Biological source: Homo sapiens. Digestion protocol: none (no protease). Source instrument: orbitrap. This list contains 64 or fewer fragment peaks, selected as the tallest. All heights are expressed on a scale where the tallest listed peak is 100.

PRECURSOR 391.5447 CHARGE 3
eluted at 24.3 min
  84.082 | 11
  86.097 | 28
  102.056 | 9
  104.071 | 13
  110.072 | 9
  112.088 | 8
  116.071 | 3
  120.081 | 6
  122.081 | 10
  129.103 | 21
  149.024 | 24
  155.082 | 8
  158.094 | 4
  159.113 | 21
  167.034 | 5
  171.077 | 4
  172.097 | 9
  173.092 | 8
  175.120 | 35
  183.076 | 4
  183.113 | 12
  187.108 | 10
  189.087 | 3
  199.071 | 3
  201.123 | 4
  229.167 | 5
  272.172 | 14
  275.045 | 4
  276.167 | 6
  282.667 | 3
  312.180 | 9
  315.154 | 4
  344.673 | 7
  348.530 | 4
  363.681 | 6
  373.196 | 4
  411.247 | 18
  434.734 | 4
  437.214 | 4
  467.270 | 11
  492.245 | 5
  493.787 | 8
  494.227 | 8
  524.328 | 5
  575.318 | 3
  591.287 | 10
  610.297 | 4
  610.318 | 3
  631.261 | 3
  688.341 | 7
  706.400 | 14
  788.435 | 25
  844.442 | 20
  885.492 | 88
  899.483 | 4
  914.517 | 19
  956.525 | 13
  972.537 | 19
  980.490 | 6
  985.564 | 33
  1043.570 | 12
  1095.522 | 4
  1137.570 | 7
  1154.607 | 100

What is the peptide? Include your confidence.
EAKRPPGFDR, probability 0.99

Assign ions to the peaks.
ion	m/z
y1	175.120
y7	844.442
y8	972.537
y9	1043.570
b4-H2O	467.270
K-NH3 immonium	84.082
y5	591.287
a1	102.056
a2	173.092
R-NH3 immonium	112.088
y6 2+	344.673
y6	688.341
F immonium	120.081
b9-H2O	980.490
y1-NH3	158.094
y9 3+	348.530
y3	437.214
b2-H2O	183.076
b5-H2O 2+	282.667